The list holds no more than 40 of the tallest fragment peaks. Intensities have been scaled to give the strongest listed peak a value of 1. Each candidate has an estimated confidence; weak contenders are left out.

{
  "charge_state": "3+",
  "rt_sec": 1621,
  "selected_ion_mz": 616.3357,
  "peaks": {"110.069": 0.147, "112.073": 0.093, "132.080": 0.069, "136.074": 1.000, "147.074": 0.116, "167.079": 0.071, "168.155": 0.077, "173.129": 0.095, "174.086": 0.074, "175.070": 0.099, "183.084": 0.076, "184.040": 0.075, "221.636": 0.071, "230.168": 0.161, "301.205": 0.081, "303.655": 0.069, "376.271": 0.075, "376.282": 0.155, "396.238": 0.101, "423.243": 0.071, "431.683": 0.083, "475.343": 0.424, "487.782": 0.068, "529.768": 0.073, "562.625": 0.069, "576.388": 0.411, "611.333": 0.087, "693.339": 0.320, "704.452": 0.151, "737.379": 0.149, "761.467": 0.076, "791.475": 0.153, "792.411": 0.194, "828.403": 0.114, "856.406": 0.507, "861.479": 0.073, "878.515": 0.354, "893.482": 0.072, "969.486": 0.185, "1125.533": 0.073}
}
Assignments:
y1 376.271
y2 475.343
y3 576.388
y4 704.452
y5 791.475
y5++ 396.238
y6 878.515
b1 301.205
b5 693.339
b6 856.406
b7 969.486
y6-NH3 861.479
y7-NH3++ 487.782
b9-H2O 1125.533
a6 828.403
int SS-CO 147.074
int SS 175.070
imm(Y) 136.074
cleaved tag 230.168
Shortlist:
1. [+229.1629]-ATM[+15.9949]GSYISSQTVK[+229.1629] (0.99)
Modifications: a TMT 6/10/11-plex tag on the N-terminus, oxidation on M3 and a TMT 6/10/11-plex tag on K13
Intensity explained: 70%
Bonds covered: 9 of 12
Stretches of unproven order: T2-S5

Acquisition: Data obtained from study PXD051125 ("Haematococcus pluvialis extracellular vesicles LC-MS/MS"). Experimental condition: organism: Haematococcus pluvialis; material: extracellular vesicles from culture medium; treatment: high light (350 µmol/m2/s) and sodium acetate (45 mM) stress; extract: exosome protein extraction kit, tryptic peptides; method: TMT labelling, HPLC fractionation, LC-MS/MS. Digestion enzyme: trypsin.